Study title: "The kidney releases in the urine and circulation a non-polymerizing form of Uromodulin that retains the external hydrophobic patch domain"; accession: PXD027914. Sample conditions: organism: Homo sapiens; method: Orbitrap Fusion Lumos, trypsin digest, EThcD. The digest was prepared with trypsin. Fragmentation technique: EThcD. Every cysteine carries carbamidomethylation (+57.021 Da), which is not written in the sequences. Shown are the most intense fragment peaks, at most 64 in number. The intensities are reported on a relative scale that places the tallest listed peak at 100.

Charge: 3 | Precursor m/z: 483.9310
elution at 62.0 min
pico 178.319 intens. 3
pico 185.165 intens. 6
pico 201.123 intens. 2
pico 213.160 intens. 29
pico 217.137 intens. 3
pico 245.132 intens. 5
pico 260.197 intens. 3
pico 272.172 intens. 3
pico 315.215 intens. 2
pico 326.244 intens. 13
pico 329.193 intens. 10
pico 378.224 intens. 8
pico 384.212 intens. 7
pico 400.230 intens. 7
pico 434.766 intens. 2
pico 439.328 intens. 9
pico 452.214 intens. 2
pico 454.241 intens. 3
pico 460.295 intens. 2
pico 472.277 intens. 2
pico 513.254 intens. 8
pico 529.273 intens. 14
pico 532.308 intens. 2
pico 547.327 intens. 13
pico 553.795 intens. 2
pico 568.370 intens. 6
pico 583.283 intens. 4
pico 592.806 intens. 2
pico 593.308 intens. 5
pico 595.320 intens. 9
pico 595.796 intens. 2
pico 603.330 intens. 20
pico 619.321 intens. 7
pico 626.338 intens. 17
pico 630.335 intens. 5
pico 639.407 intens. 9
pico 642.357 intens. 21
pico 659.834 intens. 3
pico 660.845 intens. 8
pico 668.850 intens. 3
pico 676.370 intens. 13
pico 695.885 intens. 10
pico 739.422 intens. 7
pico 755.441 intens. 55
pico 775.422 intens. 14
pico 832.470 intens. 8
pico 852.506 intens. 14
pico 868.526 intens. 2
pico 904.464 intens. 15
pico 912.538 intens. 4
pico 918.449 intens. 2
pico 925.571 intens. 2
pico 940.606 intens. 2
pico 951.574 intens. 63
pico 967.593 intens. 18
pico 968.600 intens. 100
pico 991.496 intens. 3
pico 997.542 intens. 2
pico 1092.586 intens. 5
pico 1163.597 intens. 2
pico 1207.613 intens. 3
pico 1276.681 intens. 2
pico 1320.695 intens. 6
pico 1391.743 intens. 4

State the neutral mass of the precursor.
The expression (m/z − 1.00728) × 3 evaluates to 1448.771 Da.

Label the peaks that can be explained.
a2 217.137, b2 245.132, y2 260.197, c4 460.295, y4 472.277, c5 547.327, y9(2+) 553.795, z10(2+) 595.320, b10(2+) 595.796, y10(2+) 603.330, z5 619.321, y11(2+) 668.850, c6 676.370, z6 775.422, c7 832.470, z7 904.464, z8 991.496, c9 1092.586, c10 1207.613, c11 1320.695

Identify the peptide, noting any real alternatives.
LMVVSERYPDLK (very strong, 99%)

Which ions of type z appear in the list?
z5, z6, z7, z8 and z10.

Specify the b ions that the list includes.
b2 and b10.

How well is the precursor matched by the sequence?
The calculated m/z is 483.9305, so the error is +1.0 ppm.